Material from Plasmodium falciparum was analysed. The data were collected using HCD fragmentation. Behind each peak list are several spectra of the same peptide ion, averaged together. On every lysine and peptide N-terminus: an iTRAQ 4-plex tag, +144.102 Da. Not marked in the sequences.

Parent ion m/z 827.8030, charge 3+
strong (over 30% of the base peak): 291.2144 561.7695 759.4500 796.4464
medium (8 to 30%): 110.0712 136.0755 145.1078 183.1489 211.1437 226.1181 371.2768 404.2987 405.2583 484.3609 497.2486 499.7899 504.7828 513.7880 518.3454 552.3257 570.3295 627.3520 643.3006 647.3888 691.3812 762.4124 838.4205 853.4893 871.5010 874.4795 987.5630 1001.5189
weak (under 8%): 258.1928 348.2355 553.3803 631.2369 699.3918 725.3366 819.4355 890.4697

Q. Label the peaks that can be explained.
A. 759.4500 [y6], 874.4795 [y7 +D], 987.5630 [y8 +I], 258.1928 [b1 +L], 371.2768 [b2 +I], 484.3609 [b3 +I], 513.7880 [b9^2], 570.3295 [b10^2 +I], 627.3520 [b11^2 +N], 691.3812 [b12^2 +Q], 553.3803 [b4-H2O], 871.5010 [b8-H2O], 504.7828 [b9-H2O^2], 183.1489 [internal PL-CO], 211.1437 [internal PL], 110.0712 [Imm-H], 145.1078 [tag ion]

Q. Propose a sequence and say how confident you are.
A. LIISSGSSHINQIIDPLNFLR
Est. probability: 0.99
Lower-ranked matches: -

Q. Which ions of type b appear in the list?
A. b1, b2, b3, b9, b10, b11 and b12.